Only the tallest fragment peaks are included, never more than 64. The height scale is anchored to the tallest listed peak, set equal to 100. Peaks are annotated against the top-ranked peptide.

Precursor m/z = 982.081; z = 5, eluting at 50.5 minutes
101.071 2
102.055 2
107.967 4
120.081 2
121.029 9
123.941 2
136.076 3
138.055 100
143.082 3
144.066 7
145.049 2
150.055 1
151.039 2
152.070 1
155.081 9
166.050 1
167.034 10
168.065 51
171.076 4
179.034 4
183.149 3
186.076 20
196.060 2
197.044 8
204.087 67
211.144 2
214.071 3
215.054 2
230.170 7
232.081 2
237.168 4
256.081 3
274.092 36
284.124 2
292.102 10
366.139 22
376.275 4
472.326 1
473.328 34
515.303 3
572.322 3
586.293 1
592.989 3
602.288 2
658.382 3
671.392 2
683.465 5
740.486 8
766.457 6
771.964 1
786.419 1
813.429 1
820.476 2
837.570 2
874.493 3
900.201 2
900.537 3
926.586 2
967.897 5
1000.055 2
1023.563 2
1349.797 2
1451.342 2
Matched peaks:
| m/z | ion |
|---|---|
| 376.28 | y1 |
| 473.33 | y2 |
| 237.17 | y2^2 |
| 683.47 | y4 |
| 740.49 | y5 |
| 926.59 | y7 |
| 1000.06 | y16^2 |
| 837.57 | b3 |
| 771.96 | b9^2 |
| 138.06 | HexNAc fragment oxonium |
| 144.07 | HexNAc fragment oxonium |
| 168.07 | HexNAc-2H2O oxonium |
| 186.08 | HexNAc-H2O oxonium |
| 204.09 | HexNAc oxonium |
| 274.09 | NeuAc-H2O oxonium |
| 292.10 | NeuAc oxonium |
| 366.14 | HexHexNAc oxonium |
| 900.20 | Y0^3 |
| 967.90 | Y1^3 |
| 1349.80 | Y0^2 |
| 1451.34 | Y1^2 |
| 155.08 | GP internal |
| 183.15 | PL-CO internal |
| 211.14 | PL internal |
| 102.06 | imm. E |
| 230.17 | whole tag |
| 900.54 | Y0^3+i |
Candidate sequences:
1. (+229.16)-K(+229.16)LHINHNNLTESVGPLPK(+229.16) with an N-glycan of about 2206 Da, composition not settled, taking the precursor as the M+2 isotope peak	strong
Neutral mass: 4905.369 Da

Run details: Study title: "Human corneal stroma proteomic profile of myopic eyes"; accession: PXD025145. The sample was obtained from Homo sapiens. Cleavage enzyme: trypsin. Tandem mass spectra were obtained on Q Exactive by means of HCD fragmentation.